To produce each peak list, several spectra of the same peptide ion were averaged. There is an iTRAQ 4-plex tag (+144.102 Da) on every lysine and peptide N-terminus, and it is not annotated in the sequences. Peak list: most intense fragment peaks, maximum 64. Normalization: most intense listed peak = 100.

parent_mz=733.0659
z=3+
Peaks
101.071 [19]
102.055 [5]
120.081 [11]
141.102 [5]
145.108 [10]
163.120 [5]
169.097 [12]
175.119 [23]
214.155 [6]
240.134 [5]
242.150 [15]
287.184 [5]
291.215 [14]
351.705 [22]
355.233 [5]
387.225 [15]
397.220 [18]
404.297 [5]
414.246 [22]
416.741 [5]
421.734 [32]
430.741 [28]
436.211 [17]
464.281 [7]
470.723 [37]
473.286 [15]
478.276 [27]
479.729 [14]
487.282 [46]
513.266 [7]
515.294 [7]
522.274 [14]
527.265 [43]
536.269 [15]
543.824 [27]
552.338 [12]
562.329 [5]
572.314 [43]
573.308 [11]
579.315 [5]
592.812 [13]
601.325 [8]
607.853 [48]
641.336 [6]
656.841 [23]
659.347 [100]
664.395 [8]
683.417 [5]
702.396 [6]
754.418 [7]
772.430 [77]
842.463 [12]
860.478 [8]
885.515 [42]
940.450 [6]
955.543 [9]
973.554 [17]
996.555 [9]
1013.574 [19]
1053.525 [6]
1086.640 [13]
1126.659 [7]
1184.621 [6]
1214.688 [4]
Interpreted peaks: 175.12: y1+, 414.25: y4+, 515.29: y5+, 572.31: y6+, 659.35: y7+, 772.43: y8+, 885.52: y9+, 1013.57: y10+, 1126.66: y11+, 436.21: b5++, 479.73: b6++, 536.27: b7++, 1184.62: b8+, 592.81: b8++, 656.84: b9++, 397.22: y4-NH3+, 641.34: y7-H2O+, 754.42: y8-H2O+, 996.56: y10-NH3+, 287.18: b3-H3PO4++, 702.40: b4-H3PO4+, 351.71: b4-H3PO4++, 387.23: b5-H3PO4++, 860.48: b6-H3PO4+, 430.74: b6-H3PO4++, 470.72: b6-H2O++, 973.55: b7-H3PO4+, 1053.53: b7-H2O+, 487.28: b7-H3PO4++, 527.27: b7-H2O++, 1086.64: b8-H3PO4+, 543.82: b8-H3PO4++, 1214.69: b9-H3PO4+, 607.85: b9-H3PO4++, 664.40: b10-H3PO4++, 141.10: int. PA-CO, 169.10: int. PA, 214.16: int. LQ-CO, 240.13: int. PAA, 242.15: int. LQ, 355.23: int. LLQ, 101.07: imm Q, 102.06: imm E, 145.11: cleaved tag, 573.31: y6+ isotope
Sequence: S(ph)KSEASLLQLLSGTPAAR
Probability: 55%
Alternatives: SKS(ph)EASLLQLLSGTPAAR, 40%
Protein's organism: Mus musculus

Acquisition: In terms of species, the sample is from Mus musculus. Ion dissociation was performed by HCD.